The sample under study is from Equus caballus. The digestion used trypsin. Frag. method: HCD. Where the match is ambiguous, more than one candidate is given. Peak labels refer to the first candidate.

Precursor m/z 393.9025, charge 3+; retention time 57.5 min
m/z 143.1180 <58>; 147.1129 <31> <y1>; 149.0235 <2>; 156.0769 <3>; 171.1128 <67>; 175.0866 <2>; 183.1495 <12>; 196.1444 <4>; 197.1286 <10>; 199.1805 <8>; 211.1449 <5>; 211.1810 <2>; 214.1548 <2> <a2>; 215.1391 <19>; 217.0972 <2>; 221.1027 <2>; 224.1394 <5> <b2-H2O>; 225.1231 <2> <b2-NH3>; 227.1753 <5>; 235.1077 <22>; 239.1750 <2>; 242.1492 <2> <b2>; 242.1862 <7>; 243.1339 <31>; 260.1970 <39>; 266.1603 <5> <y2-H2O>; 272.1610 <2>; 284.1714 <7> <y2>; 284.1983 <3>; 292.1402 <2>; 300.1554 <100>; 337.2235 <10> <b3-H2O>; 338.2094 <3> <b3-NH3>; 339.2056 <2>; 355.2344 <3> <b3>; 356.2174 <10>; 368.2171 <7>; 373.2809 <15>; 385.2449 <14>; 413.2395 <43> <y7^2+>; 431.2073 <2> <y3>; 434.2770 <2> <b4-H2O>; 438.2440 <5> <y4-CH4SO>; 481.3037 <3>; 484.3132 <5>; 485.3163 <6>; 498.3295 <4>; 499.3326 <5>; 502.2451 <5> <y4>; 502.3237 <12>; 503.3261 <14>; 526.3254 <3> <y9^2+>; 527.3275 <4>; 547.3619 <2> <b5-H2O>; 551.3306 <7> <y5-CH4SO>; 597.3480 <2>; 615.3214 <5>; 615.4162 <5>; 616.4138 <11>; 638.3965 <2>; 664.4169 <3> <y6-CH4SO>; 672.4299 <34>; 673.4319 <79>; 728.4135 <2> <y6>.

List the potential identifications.
QLLPLLAM[Oxidation]HK, probability 99%
Likely co-fragmented peptide: IGIEIIK (2+), giving b2 171.1128, y2 260.1970, b3 284.1983, y3 373.2809, y4 502.3237, y6 672.4299